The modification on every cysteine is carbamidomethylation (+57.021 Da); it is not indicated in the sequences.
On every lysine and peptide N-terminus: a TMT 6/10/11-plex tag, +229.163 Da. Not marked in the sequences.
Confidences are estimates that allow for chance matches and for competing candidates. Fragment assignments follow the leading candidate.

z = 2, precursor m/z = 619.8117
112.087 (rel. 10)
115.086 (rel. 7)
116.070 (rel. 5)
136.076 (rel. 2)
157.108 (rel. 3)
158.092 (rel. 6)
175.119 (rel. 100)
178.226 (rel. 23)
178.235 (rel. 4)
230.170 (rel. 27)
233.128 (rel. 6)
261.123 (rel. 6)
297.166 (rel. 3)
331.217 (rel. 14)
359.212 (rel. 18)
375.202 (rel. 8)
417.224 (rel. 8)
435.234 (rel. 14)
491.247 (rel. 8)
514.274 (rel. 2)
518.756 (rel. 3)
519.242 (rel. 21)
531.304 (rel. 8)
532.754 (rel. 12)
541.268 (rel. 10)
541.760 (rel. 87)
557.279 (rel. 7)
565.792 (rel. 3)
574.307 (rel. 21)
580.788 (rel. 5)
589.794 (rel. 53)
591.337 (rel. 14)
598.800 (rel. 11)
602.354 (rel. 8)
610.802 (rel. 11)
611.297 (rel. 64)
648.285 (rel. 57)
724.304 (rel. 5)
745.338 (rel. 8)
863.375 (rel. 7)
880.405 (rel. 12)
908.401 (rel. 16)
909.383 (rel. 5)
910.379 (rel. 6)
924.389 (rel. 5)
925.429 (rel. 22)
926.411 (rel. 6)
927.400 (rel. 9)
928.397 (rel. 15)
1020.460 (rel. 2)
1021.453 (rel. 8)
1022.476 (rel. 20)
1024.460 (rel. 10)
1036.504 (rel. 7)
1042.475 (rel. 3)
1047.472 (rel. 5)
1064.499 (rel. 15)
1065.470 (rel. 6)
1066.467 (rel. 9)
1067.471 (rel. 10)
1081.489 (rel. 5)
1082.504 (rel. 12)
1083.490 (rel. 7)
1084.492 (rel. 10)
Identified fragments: 175.119: y1 | 331.217: y2 | 591.337: y4 | 880.405: y6 | 359.212: b1 | 519.242: b2 | 648.285: b3 | 745.338: b4 | 908.401: b5 | 1064.499: b6 | 532.754: b6(2+) | 157.108: y1-H2O | 158.092: y1-NH3 | 574.307: y4-NH3 | 863.375: y6-NH3 | 1047.472: b6-NH3 | 491.247: a2 | 1036.504: a6 | 610.802: parent-H2O(2+) | 611.297: parent-NH3(2+) | 233.128: internal-PY-CO | 261.123: internal-PY | 417.224: internal-PYR | 112.087: R-NH3 immonium | 136.076: Y immonium | 230.170: whole tag
Candidate: ECEPYRR (prob. 98%)
PTMs: only the fixed ones | Bond coverage: 6 of 6 | Species: Rattus norvegicus | Precursor neutral mass: 1237.609 Da

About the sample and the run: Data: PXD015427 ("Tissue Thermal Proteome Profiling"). The material is from Rattus norvegicus. Peptides were generated by digestion with trypsin. Instrument: Q Exactive (fragmentation by HCD).